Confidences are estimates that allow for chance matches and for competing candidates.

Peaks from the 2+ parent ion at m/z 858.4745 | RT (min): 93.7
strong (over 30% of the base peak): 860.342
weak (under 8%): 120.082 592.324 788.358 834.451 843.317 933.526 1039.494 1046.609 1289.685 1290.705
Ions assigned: y7 at 834.451, y8 at 933.526, y9 at 1046.609, y11 at 1289.685
Peptide matches:
#1 ELALNELVTLTC(+57.02)LAR | 90%
Formula: C74H130N20O24S | Monoisotopic mass: 1714.9288 Da | Mass error: +3.3 ppm | Explained intensity: 7% | Bonds covered: 4 of 14 | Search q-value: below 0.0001 | Measured neutral mass: 1714.934 Da | Specificity: one end was not made by the enzyme | Stretches of unproven order: E1-L4, N5-E6, T9-R15

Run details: The sample derives from Homo sapiens. Global proteomics of tracheal aspirate and plasma from intubated extremely premature infants with lung injury, to find the composition and origin of lung fluid proteins and candidate biomarkers of later respiratory outcome. This deposit contains tracheal aspirate and plasma runs from different infants. Tracheal aspirate supernatants and plasma reduced with DTT, alkylated with iodoacetamide, trypsin digested; label-free nanoUPLC (NanoAcquity) MS/MS on Q Exactive Plus; Protein Prospector quantitation. Experimental condition: material: tracheal aspirate; clinical group: intubated premature infant with lung injury. Proteins were digested with trypsin. Fragmentation = HCD.